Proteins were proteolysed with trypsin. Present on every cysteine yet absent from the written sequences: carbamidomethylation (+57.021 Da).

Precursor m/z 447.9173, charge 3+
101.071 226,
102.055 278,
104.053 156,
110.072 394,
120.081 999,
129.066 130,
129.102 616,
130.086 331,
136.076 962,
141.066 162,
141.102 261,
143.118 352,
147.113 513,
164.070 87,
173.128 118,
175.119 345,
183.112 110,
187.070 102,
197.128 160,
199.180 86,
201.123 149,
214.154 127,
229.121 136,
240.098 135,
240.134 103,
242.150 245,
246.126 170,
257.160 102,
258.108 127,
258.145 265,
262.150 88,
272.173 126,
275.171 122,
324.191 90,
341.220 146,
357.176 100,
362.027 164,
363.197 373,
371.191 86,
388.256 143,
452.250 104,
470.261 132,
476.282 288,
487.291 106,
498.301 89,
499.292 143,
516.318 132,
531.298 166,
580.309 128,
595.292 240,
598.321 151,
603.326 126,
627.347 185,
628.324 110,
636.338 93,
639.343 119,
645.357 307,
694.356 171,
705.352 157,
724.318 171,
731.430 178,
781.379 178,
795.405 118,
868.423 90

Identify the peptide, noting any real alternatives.
QLVEQVEQIQK
Confidence: 95%

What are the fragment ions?
101.071 a1 | 102.055 E immonium | 129.102 y1-H2O | 130.086 y1-NH3 | 147.113 y1 | 214.154 a2 | 242.150 b2 | 257.160 y2-H2O | 258.145 y2-NH3 | 275.171 y2 | 324.191 b3-NH3 | 341.220 b3 | 357.176 internal VEQ | 371.191 internal EQI | 388.256 y3 | 452.250 b4-H2O | 470.261 b4 | 498.301 y4-H2O | 499.292 y4-NH3 | 516.318 y4 | 580.309 b5-H2O | 598.321 b5 | 627.347 y5-H2O | 628.324 y5-NH3 | 645.357 y5
Another precursor seems to contribute: KLDSGGFYITSR, 3+, precursor 448.57. Ions: 175.119 y1 | 262.150 y2 | 363.197 y3 | 476.282 y4 | 639.343 y5 | 705.352 b7 | 868.423 b8